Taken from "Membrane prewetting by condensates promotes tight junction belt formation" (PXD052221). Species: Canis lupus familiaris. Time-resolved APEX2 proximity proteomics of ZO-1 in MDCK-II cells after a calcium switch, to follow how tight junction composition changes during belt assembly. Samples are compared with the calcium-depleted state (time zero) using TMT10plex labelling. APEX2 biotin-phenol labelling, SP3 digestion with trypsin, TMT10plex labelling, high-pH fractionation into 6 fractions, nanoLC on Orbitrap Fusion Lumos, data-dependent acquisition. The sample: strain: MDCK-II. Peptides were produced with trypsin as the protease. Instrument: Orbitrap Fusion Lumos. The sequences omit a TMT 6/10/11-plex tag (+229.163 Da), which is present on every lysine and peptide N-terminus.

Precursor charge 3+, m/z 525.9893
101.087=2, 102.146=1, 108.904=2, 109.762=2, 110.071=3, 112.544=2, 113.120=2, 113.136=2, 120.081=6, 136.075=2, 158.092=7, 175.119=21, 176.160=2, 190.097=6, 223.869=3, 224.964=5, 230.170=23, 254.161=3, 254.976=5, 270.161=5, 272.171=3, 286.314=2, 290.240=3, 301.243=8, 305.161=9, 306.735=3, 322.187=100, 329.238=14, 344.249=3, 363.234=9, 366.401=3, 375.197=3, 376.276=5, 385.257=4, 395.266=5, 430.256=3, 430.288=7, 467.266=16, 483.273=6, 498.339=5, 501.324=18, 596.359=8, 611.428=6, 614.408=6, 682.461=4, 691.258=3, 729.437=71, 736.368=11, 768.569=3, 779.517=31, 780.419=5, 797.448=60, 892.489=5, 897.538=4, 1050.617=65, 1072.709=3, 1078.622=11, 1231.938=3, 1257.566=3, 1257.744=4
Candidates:
* RPQADPALLIPR - 0.99
Calculated mass: 1574.9460 Da; Error: +0.1 ppm; Bonds covered: 7 of 11; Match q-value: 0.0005; Source protein: Translation initiation factor IF-2, mitochondrial (MTIF2, A0A8C0RTA4); Protein's organism: Canis lupus; Measured neutral mass: 1574.946 Da; Residues the ladder does not order: R1-D5
Labelled peaks: y1 +R (175.12); y2 +P (272.17); y3 +I (385.26); y4 +L (498.34); y5 +L (611.43); y6 +A (682.46); y7 +P (779.52); b5 (797.45); b7²⁺ +PA (483.27); b8 +L (1078.62); b9²⁺ +L (596.36); y1-NH3 (158.09); y2-H2O (254.16); b5-NH3 (780.42); PALL internal (395.27); intact tag (230.17)